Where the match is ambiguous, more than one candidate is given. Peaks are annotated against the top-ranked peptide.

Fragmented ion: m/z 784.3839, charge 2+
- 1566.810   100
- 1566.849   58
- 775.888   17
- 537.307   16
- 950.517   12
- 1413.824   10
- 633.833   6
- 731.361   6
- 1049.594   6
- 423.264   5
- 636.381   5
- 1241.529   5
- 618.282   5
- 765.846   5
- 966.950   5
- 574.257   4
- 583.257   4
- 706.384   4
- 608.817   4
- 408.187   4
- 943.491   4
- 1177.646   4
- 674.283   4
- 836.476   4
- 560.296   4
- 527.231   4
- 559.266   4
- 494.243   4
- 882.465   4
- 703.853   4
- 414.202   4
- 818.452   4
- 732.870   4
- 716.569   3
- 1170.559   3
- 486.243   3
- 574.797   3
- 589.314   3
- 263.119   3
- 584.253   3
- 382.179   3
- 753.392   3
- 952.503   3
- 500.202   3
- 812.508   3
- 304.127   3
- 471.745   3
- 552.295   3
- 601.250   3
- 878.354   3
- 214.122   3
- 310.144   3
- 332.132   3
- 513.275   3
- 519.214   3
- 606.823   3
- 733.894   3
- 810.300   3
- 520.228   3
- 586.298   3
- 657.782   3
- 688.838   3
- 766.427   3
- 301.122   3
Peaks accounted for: {"423.264": "y3+", "519.214": "b5+", "537.307": "y4+", "589.314": "y10++", "601.250": "b6-NH3+", "618.282": "b6+", "636.381": "y5+", "775.888": "precursor-NH3++", "818.452": "y7-H2O+", "836.476": "y7+", "950.517": "y8+", "1049.594": "y9+", "1177.646": "y10+"}
Candidate: STSDQVNEAVNYIK
Posterior probability: 90%
Error: +0.4 ppm | Bonds covered: 7 of 13 | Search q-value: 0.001 | Precursor neutral mass: 1566.753 Da | Order taken from the database: S1-D4, E8-A9, Y12-K14

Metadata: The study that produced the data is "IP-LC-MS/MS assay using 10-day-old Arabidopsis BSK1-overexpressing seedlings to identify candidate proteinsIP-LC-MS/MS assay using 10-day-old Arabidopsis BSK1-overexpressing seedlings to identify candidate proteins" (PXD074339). This sample is of Arabidopsis thaliana origin. Recorded for this sample: material: seedlings; time: 10 days; extract: anti-GFP immunoprecipitation. For digestion, trypsin was used. Precursors were fragmented using CID; instrument: timsTOF Pro.